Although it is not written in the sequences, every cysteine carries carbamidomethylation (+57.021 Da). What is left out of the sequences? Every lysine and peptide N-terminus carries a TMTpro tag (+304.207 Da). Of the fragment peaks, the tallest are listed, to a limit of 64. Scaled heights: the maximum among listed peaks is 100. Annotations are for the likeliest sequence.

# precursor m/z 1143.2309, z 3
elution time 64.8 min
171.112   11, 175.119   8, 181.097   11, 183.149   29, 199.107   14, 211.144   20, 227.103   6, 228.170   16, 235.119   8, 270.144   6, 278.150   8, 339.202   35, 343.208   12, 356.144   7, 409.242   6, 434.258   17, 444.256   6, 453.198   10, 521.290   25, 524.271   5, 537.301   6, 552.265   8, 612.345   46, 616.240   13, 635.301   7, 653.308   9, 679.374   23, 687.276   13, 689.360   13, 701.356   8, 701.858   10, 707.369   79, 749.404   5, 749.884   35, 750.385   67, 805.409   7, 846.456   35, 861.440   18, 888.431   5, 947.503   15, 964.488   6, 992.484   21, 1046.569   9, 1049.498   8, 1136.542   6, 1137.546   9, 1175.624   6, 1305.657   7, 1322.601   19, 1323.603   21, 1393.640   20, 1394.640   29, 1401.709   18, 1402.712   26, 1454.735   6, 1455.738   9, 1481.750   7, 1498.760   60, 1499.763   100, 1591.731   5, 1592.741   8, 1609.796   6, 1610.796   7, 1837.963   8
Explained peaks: 175.119 (y1), 343.208 (y3), 444.256 (y4), 612.345 (y6), 749.404 (y7), 846.456 (y8), 947.503 (y9), 1046.569 (y10), 1175.624 (y11), 1401.709 (y13), 701.356 (y13²⁺), 1498.760 (y14), 749.884 (y14²⁺), 434.258 (b1), 521.290 (b2), 707.369 (b3), 861.440 (b5), 992.484 (b6), 1049.498 (b7), 1136.542 (b8), 1322.601 (b10), 1393.640 (b11), 1591.731 (b13), 1481.750 (y14-NH3), 1609.796 (y15-NH3), 805.409 (y15-NH3²⁺), 689.360 (b3-H2O), 679.374 (a3), 964.488 (a6), 1137.546 (parent-NH3³⁺), 171.112 (internal-PT-CO), 181.097 (internal-PT-H2O), 183.149 (internal-PL-CO), 199.107 (internal-PT), 211.144 (internal-PL), 227.103 (internal-PE), 235.119 (internal-PH), 270.144 (internal-APT), 339.202 (internal-PLQ), 356.144 (internal-PEE), 409.242 (internal-PTPL), 453.198 (internal-PPEE), 537.301 (internal-PTPLQ), 552.265 (internal-PPEEV), 701.858 (y13²⁺ M+1), 1323.603 (b10 M+1), 1394.640 (b11 M+1), 1402.712 (y13 M+1), 1499.763 (y14 M+1), 1592.741 (b13 M+1), 1610.796 (y15-NH3 M+1)
Proposed peptide: ESWPGMGSGEAPTPLQPPEEVTPHPATPAR
ID confidence: 99%
Modifications: only the fixed ones
Elemental formula: C145[13C]7H232N38[15N]2O48S
Monoisotopic mass: 3426.6839 Da
Precursor error: -3.8 ppm
Neutral mass: 3426.671 Da
Order not shown by the fragments: P4-G5, G9-E10, P12-T13, P14-Q16, P18-E19, P25-A26, P28-A29

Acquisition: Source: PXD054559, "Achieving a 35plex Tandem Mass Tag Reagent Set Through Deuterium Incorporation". The material is from Homo sapiens. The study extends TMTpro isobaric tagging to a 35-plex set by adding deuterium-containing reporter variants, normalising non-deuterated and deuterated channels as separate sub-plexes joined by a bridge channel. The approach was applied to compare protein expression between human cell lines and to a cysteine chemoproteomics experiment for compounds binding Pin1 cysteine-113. Conditions of this sample: material: cells. The protein sample was treated with trypsin for digestion. For these spectra the fragmentation method was HCD.